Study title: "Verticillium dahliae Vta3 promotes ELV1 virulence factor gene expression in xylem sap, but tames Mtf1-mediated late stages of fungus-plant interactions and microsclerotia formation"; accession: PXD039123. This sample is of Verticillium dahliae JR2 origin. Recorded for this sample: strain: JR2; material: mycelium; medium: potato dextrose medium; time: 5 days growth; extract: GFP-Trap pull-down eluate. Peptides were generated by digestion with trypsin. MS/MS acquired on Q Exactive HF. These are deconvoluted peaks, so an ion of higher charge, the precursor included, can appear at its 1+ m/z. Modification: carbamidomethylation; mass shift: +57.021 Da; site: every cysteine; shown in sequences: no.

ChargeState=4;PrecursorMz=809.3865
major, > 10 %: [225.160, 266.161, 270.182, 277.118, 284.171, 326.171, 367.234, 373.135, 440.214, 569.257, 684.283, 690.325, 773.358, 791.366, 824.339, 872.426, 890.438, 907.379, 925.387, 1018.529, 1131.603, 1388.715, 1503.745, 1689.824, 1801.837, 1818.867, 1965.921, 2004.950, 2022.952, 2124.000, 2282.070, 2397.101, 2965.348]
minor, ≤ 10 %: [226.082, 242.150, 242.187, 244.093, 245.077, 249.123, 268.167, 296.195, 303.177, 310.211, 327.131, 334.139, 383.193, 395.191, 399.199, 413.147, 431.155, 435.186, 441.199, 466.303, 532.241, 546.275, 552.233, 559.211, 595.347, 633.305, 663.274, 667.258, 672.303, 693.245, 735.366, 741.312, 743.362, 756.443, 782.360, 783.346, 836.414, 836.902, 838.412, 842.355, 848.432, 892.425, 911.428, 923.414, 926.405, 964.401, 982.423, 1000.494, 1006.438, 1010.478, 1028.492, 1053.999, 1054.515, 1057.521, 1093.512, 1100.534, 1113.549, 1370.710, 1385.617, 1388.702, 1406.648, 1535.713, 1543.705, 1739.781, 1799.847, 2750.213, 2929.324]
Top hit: VAVPVENEDGTTGFEWDEQLKVTGSFDHK, 0.99
Molecular formula: C143H212N36O50
Calculated monoisotopic mass: 3233.5153 Da
Error: +0.5 ppm
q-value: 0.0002
Organism: Verticillium dahliae
Observed mass: 3233.517 Da
Order not shown by the fragments: V1-V3, N7-E8, E18-L20, S25-F26, H28-K29
Assigned peaks: internal EN-H2O = 226.082, internal QL = 242.150, a_3+ = 242.187, internal EN = 244.093, internal ED = 245.077, internal FE-CO = 249.123, y_2-H2O+ = 266.161, internal AVP = 268.167, b_3+ = 270.182, internal FE = 277.118, y_2+ = 284.171, internal VPV = 296.195, internal PVE = 326.171, internal GFE = 334.139, b_4+ = 367.234, internal ENE = 373.135, y_3+ = 399.199, internal EWD-H2O = 413.147, internal EWD = 431.155, internal TGFE = 435.186, internal PVEN = 440.214, b_5+ = 466.303, internal WDEQ = 559.211, internal PVENE = 569.257, b_6+ = 595.347, y_5+ = 633.305, y_6-H2O+ = 672.303, internal PVENED = 684.283, y_6+ = 690.325, y_13-H2O++ = 743.362, y_7-H2O+ = 773.358, y_7+ = 791.366, y_14-H2O++ = 836.414, y_14-NH3++ = 836.902, y_8-H2O+ = 872.426, y_8+ = 890.438, b_10+ = 1010.478, y_9+ = 1018.529, y_18-NH3++ = 1053.999, b_11-H2O+ = 1093.512, y_12-H2O+ = 1370.710, y_12+ = 1388.715, y_13+ = 1503.745, b_28-H2O++ = 1535.713, y_14+ = 1689.824, y_15-NH3+ = 1801.837, y_15+ = 1818.867, y_16+ = 1965.921, y_17-H2O+ = 2004.950, y_17+ = 2022.952, y_18+ = 2124.000, y_20+ = 2282.070, y_21+ = 2397.101, y_26+ = 2965.348